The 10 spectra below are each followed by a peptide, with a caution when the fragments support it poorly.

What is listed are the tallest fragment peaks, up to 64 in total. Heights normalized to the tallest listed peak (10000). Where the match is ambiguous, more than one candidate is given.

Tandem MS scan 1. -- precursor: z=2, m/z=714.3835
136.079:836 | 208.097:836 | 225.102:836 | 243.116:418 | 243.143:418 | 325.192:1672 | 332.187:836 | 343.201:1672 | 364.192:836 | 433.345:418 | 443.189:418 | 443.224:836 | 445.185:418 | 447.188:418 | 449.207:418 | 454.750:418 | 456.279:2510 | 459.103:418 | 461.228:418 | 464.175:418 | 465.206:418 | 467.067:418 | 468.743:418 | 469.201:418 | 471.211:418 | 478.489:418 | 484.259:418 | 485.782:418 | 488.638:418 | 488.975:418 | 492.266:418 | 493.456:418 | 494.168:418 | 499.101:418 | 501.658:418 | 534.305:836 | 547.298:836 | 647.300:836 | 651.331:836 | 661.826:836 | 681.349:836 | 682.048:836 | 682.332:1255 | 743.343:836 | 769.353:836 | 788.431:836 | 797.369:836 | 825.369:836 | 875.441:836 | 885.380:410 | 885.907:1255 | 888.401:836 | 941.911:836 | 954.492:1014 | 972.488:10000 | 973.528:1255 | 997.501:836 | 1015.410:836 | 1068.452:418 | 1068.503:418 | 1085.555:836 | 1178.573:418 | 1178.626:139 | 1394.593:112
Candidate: LTQLPSHGYVQGK
P(correct): 0.90
Alternative assignments: -
Calculated mass: 1426.7569 Da | Matched intensity: 39%
Identified fragments:
m/z 972.488: y9
m/z 456.279: b4
m/z 325.192: b3-H2O
m/z 343.201: b3
m/z 954.492: y9-H2O
m/z 332.187: y3
m/z 651.331: y6
m/z 875.441: y8
m/z 997.501: b9
m/z 1085.555: y10

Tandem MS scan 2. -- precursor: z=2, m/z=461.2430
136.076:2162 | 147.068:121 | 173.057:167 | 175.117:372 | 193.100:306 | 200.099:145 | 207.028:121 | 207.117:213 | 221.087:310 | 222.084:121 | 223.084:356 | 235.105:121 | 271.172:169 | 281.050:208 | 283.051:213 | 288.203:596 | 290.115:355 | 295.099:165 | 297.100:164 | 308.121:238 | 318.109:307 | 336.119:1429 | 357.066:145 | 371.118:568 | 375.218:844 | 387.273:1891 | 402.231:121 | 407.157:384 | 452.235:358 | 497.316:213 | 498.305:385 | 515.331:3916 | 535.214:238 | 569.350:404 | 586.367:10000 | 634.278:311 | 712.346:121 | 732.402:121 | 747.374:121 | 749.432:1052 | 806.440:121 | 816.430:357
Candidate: DGYAQVLR
P(correct): 0.99
Alternative assignments: -
Calculated mass: 920.4716 Da | Matched intensity: 86%
Identified fragments:
m/z 586.367: y5
m/z 515.331: y4
m/z 136.076: Y immonium
m/z 387.273: y3
m/z 336.119: b3
m/z 749.432: y6
m/z 375.218: y6^2
m/z 288.203: y2
m/z 569.350: y5-NH3
m/z 498.305: y4-NH3
m/z 407.157: b4
m/z 175.117: y1
m/z 452.235: p-H2O^2
m/z 634.278: b6
m/z 318.109: b3-H2O
m/z 535.214: b5
m/z 308.121: a3
m/z 497.316: y4-H2O
m/z 271.172: y2-NH3
m/z 173.057: b2
m/z 732.402: y6-NH3
m/z 747.374: b7
m/z 806.440: y7

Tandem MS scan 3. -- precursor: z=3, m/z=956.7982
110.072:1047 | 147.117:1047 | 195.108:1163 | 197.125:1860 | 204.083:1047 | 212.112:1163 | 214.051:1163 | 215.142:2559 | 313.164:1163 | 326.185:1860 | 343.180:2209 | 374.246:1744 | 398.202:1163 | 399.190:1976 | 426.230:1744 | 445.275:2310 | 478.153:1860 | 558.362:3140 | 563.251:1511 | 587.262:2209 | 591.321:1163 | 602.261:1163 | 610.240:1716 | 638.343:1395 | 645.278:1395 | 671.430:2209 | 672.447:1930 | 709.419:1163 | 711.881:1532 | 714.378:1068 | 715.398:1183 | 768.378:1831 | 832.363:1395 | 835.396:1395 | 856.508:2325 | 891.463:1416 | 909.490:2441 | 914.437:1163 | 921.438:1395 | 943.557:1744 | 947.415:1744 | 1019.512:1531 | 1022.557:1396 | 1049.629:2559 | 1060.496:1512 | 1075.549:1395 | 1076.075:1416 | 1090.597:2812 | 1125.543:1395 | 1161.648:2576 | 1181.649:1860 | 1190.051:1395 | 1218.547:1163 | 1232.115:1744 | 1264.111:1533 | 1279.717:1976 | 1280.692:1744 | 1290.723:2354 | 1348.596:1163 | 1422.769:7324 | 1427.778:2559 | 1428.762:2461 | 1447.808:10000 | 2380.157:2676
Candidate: AGLTM[+15.9949]NDIDAFEFHEAFSGQILANLK
P(correct): 0.90
Alternative assignments: -
Calculated mass: 2867.3800 Da | Matched intensity: 19%
Identified fragments:
m/z 558.362: y5
m/z 1161.648: y11
m/z 1427.778: y13
m/z 1290.723: y12
m/z 856.508: y8
m/z 445.275: y4
m/z 374.246: y3
m/z 943.557: y9
m/z 947.415: b9
m/z 1075.549: y19^2
m/z 714.378: y13^2
m/z 110.072: H immonium

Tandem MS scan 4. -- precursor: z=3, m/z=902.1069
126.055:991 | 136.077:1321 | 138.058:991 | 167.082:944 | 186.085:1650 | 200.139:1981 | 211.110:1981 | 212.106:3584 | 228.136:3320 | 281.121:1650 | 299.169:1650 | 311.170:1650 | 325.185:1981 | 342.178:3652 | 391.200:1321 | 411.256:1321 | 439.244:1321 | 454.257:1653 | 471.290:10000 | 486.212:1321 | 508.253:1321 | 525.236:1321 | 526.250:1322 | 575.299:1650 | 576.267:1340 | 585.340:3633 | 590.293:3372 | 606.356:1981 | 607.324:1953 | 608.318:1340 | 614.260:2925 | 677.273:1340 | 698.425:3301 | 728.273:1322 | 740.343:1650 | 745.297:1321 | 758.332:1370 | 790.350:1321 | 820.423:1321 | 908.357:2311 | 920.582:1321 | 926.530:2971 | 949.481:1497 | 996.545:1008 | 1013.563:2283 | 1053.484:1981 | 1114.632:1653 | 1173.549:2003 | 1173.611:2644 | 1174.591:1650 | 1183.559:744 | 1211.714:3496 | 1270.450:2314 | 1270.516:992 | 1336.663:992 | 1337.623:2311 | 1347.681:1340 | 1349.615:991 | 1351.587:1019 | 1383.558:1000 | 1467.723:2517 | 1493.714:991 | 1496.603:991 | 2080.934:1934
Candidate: NLNPSVPNLC[+57.0215]QMYC[+57.0215]SDLLNPNLK
P(correct): 0.90
Alternative assignments: -
Calculated mass: 2703.2819 Da | Matched intensity: 45%
Identified fragments:
m/z 471.290: y4
m/z 342.178: b3
m/z 585.340: y5
m/z 212.106: NP internal
m/z 228.136: b2
m/z 698.425: y6
m/z 926.530: y8
m/z 1173.611: y10
m/z 1467.723: y12
m/z 1013.563: y9
m/z 1173.549: y20-NH3^2
m/z 200.139: a2
m/z 211.110: b2-NH3
m/z 607.324: b6-H2O
m/z 454.257: y4-NH3
m/z 608.318: b6-NH3
m/z 136.077: Y immonium
m/z 508.253: b5-H2O
m/z 1351.587: b12-NH3
m/z 996.545: y9-NH3
m/z 1336.663: y11

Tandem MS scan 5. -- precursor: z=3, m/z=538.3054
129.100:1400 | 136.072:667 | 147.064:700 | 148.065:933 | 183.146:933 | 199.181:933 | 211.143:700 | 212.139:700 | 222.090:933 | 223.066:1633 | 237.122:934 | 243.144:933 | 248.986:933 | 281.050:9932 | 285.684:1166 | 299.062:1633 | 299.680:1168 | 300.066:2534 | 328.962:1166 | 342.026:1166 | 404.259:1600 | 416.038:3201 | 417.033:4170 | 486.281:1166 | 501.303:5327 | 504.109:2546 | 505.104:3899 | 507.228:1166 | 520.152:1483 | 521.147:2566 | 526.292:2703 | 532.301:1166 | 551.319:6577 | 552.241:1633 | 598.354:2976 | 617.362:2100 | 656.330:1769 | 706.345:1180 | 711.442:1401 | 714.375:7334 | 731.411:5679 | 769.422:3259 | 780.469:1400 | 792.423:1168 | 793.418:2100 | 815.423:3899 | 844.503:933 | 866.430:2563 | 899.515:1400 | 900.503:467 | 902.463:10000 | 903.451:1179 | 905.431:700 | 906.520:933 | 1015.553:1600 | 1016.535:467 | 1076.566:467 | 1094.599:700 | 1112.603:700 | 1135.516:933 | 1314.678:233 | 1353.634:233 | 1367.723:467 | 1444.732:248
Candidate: TKTGLPLSTYFSAVK
P(correct): 0.99
Alternative assignments: -
Calculated mass: 1611.8872 Da | Matched intensity: 36%
Identified fragments:
m/z 902.463: y8
m/z 714.375: y6
m/z 551.319: y5
m/z 501.303: b5
m/z 815.423: y7
m/z 598.354: b6
m/z 1015.553: y9
m/z 711.442: b7
m/z 780.469: b8-H2O
m/z 899.515: b9
m/z 299.680: b6^2
m/z 532.301: p-H2O^3
m/z 212.139: b2-H2O
m/z 1094.599: y10-H2O
m/z 1112.603: y10
m/z 1367.723: b13

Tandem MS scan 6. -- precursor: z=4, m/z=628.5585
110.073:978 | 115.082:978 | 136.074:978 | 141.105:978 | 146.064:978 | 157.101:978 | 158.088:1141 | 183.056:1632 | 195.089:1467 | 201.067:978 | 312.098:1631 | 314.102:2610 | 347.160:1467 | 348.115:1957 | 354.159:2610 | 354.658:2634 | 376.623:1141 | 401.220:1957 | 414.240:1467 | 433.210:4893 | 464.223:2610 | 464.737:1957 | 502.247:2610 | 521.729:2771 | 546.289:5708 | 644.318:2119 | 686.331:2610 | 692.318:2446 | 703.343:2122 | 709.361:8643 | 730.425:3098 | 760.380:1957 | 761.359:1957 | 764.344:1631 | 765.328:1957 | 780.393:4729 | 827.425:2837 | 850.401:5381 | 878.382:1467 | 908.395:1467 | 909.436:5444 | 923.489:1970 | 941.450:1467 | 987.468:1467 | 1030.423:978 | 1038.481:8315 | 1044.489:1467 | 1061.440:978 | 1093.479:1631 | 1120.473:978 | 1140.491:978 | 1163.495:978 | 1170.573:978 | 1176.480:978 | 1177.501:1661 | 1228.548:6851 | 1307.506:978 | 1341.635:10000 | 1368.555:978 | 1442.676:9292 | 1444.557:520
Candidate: VLRNETNNQTIWDEHDNRTR
P(correct): 0.90
Alternative assignments: -
Calculated mass: 2510.2011 Da | Matched intensity: 34% | Protein's organism: Sus scrofa
Identified fragments:
m/z 1341.635: y10
m/z 1442.676: y11
m/z 1228.548: y9
m/z 909.436: y7-H2O
m/z 780.393: y6-H2O
m/z 827.425: b7
m/z 521.729: y8^2
m/z 464.223: y7^2
m/z 644.318: y5-NH3
m/z 401.220: TIW internal
m/z 941.450: y15-H2O^2
m/z 110.073: H immonium
m/z 1170.573: b10

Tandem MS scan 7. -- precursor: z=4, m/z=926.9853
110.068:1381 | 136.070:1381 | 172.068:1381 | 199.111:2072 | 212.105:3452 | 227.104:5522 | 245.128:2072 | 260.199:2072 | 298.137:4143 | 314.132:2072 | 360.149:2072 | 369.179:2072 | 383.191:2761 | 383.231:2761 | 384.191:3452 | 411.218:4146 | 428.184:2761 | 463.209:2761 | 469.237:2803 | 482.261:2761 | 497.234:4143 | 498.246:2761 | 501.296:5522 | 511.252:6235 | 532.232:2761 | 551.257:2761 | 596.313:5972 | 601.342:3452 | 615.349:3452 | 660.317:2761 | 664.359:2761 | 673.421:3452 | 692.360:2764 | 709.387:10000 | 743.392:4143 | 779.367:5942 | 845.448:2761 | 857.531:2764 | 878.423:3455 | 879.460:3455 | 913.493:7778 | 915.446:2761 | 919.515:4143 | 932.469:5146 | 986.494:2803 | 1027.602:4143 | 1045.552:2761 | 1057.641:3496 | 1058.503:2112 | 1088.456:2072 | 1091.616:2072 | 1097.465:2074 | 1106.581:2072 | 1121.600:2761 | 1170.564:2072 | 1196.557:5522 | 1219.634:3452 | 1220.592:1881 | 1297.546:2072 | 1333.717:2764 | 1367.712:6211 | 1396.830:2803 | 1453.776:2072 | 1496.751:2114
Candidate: LPDGNIVPIGDQLYQAPEALFSPDQLGIQNPGLSK
P(correct): 0.90
Alternative assignments: -
Calculated mass: 3703.9097 Da | Matched intensity: 30% | Protein's organism: Sus scrofa
Identified fragments:
m/z 709.387: b7
m/z 913.493: y9
m/z 511.252: PIGDQ internal
m/z 501.296: y5
m/z 298.137: APE internal
m/z 497.234: b5
m/z 743.392: y7
m/z 919.515: b9
m/z 615.349: y6
m/z 1219.634: b12
m/z 469.237: a5
m/z 692.360: b7-NH3
m/z 383.191: b4
m/z 1453.776: y14

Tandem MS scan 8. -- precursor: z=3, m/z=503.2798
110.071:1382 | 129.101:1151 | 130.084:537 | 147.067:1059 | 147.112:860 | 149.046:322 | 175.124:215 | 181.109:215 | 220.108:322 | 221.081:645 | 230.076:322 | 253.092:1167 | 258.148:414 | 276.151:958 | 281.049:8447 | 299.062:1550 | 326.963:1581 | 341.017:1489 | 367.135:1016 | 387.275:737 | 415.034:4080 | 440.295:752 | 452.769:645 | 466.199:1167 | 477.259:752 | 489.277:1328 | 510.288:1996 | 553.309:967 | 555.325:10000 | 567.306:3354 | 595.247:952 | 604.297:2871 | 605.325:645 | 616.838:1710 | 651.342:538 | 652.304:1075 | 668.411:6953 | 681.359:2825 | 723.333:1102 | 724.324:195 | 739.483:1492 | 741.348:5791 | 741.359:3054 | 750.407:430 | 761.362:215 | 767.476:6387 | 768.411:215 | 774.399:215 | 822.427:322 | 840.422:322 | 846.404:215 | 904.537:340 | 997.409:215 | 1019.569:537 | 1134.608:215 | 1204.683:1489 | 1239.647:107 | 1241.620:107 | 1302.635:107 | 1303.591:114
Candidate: RIGIDLVHDNVEK
P(correct): 0.99
Alternative assignments: -
Calculated mass: 1506.8154 Da | Matched intensity: 62%
Identified fragments:
m/z 555.325: b5
m/z 668.411: b6
m/z 767.476: b7
m/z 741.348: y6
m/z 567.306: b10^2
m/z 604.297: y5
m/z 681.359: b12^2
m/z 510.288: b9^2
m/z 616.838: b11^2
m/z 739.483: a7
m/z 110.071: H immonium
m/z 253.092: HD internal
m/z 129.101: y1-H2O
m/z 723.333: y6-H2O
m/z 367.135: HDN internal
m/z 276.151: y2
m/z 147.112: y1
m/z 440.295: b4
m/z 477.259: y8^2
m/z 452.769: b8^2
m/z 130.084: y1-NH3
m/z 1019.569: b9
m/z 258.148: y2-H2O
m/z 904.537: b8
m/z 230.076: DN internal
m/z 822.427: y7-H2O
m/z 840.422: y7
m/z 724.324: y6-NH3

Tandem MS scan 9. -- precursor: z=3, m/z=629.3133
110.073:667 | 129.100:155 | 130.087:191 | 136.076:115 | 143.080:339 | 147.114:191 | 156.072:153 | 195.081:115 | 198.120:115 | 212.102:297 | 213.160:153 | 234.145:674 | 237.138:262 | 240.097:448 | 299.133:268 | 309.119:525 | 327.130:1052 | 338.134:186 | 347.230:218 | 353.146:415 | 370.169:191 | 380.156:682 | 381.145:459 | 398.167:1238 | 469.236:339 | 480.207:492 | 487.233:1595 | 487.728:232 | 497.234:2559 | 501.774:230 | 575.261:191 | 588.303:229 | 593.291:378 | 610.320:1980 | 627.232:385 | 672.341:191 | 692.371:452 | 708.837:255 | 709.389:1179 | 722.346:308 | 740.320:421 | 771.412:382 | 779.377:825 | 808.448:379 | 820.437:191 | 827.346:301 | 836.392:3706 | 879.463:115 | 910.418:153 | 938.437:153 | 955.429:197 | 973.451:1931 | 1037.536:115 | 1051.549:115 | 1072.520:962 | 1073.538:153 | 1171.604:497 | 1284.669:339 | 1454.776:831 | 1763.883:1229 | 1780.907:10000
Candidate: unassigned

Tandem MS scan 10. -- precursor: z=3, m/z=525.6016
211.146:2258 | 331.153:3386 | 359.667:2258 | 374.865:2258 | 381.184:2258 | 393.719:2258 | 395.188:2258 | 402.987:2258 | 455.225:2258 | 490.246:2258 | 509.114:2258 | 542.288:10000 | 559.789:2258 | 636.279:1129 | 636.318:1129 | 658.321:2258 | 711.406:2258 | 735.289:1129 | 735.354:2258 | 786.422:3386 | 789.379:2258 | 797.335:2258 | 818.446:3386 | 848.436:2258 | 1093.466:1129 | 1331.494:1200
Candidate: none found

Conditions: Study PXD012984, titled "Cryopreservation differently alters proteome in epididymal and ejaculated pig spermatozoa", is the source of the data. Sample source (organism): Sus scrofa domesticus. The study compares the proteome of fresh and frozen-thawed boar spermatozoa taken from the cauda epididymis and from the ejaculate of the same boars, which differ in how well they survive freezing. Four sperm sources (fresh and frozen-thawed, epididymal and ejaculated) were quantified by SWATH with three technical replicates each. enzyme=trypsin. Acquisition instrument: TripleTOF 5600.